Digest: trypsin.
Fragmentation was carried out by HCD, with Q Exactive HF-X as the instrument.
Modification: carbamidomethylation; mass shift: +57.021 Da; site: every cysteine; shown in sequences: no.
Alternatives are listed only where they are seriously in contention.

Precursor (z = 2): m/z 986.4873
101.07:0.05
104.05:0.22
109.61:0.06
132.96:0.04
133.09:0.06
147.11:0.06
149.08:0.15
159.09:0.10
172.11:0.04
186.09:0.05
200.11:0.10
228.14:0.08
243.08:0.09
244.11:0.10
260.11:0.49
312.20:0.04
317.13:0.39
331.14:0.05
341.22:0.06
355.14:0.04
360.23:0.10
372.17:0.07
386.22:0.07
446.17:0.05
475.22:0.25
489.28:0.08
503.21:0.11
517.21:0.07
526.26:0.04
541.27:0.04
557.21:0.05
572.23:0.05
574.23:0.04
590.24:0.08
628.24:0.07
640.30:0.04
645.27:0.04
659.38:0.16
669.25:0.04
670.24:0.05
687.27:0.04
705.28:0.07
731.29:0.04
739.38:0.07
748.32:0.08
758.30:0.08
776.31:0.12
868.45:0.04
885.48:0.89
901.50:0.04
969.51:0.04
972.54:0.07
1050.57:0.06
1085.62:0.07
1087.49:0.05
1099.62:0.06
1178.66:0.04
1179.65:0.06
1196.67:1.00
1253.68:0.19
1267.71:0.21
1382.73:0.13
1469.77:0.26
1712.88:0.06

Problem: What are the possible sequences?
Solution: MQGWSDAPLTPEGLENVK
Assignment confidence: strong, 90%

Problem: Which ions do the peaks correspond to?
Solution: 147.11 = y1, 360.23 = y3, 659.38 = y6, 885.48 = y8, 1099.62 = y10, 1196.67 = y11, 1267.71 = y12, 1382.73 = y13, 1469.77 = y14, 1712.88 = y16, 260.11 = b2, 317.13 = b3, 503.21 = b4, 590.24 = b5, 705.28 = b6, 776.31 = b7, 1087.49 = b10, 868.45 = y8-NH3, 969.51 = y9-NH3, 1178.66 = y11-H2O, 1179.65 = y11-NH3, 243.08 = b2-NH3, 687.27 = b6-H2O, 758.30 = b7-H2O, 475.22 = a4, 748.32 = a7, 186.09 = internal-QG, 244.11 = internal-GW, 312.20 = internal-PLT, 331.14 = internal-GWS, 372.17 = internal-QGW, 446.17 = internal-GWSD, 526.26 = internal-PEGLE, 640.30 = internal-PEGLEN, 101.07 = immonium Q, 104.05 = immonium M, 159.09 = immonium W